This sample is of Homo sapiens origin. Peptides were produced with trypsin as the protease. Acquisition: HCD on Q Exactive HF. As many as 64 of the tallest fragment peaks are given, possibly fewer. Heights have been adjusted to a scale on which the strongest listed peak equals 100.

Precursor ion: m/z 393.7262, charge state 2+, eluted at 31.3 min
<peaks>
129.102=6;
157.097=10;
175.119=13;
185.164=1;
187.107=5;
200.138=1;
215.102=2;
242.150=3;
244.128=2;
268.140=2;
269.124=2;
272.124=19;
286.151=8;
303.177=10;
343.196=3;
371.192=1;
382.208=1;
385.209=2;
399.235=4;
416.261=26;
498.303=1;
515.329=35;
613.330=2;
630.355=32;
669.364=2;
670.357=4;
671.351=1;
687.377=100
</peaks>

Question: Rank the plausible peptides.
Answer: VGDVIQR
Match probability: 99%

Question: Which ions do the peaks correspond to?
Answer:
a2: 129.102
b2: 157.097
y1: 175.119
internal-DV-CO: 187.107
internal-DV: 215.102
internal-IQ: 242.150
a3: 244.128
b3: 272.124
y2-NH3: 286.151
y2: 303.177
a4: 343.196
b4: 371.192
prec-NH3²⁺: 385.209
y3-NH3: 399.235
y3: 416.261
y4-NH3: 498.303
y4: 515.329
y5-NH3: 613.330
y5: 630.355
y6-H2O: 669.364
y6-NH3: 670.357
y6: 687.377

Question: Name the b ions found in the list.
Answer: b2, b3 and b4.

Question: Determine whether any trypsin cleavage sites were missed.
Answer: No site was missed.

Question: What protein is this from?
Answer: Nucleoside diphosphate kinase, mitochondrial (NME4, O00746), residues 54 to 60.

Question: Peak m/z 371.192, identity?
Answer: The peak at m/z 371.192 comes from b4, that is, the first 4 residues (VGDV), charge 1+.